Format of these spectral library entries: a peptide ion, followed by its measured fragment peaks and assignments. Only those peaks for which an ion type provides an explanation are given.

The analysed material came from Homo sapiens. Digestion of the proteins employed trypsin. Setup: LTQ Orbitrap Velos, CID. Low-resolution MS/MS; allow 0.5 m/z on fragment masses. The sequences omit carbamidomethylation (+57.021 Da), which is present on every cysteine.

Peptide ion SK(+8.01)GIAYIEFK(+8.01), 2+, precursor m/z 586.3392
    224.16[13.2] b2+
    302.23[14.0] y2+
    394.33[6.8] b4+
    413.29[5.6] y3-H2O+
    465.26[7.0] b5+
    542.95[16.4] y9++
    544.32[26.2] y4+
    707.38[27.0] y5+
    708.50[11.0] y5+ 13C
    741.44[5.9] b7+
    778.46[69.5] y6+
    779.43[24.8] y6+ 13C
    870.43[20.4] b8+
    871.44[9.4] b8+ 13C
    891.46[19.1] y7+
    892.48[7.3] y7+ 13C
    948.52[100.0] y8+
    949.49[59.0] y8+ 13C
    1017.57[5.3] b9+
Confidence in the match: 99%

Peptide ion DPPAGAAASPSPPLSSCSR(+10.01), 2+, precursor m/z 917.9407
    381.22[6.2] b4+
    509.20[11.3] b6+
    580.26[14.9] b7+
    606.28[9.6] y5+
    633.32[5.7] b8-H2O+
    651.36[26.5] b8+
    720.35[7.6] b9-H2O+
    738.31[70.8] b9+
    739.29[31.4] b9+ 13C
    812.19[6.2] y17++
    816.43[7.6] y7+
    851.42[25.8] y18-H2O++
    860.71[29.5] y18++
    1000.26[8.4] y9+
    1097.46[100.0] y10+
    1184.45[59.8] y11+
    1255.47[26.4] y12+
    1256.53[12.4] y12+ 13C
    1308.62[6.2] y13-H2O+
    1326.48[16.0] y13+
    1622.63[9.2] y17+
Confidence in the match: 99%

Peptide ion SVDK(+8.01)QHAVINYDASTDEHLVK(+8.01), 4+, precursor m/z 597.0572
    387.95[9.3] b7++
    504.20[8.2] y4+ or y9++
    550.84[13.5] b10++
    561.95[100.0] y10++
    632.54[13.5] b11++
    680.93[8.3] b12-H2O++
    700.43[10.0] y12++
    725.61[15.4] b13++
    730.45[6.5] y6-H2O+
    733.86[14.2] y19+++
    748.37[14.1] y6+
    749.40[7.9] y6+ 13C
    774.47[7.7] b7+
    806.35[9.9] y14++
    849.35[11.7] y7+
    936.42[6.4] y8+
Confidence in the match: 99%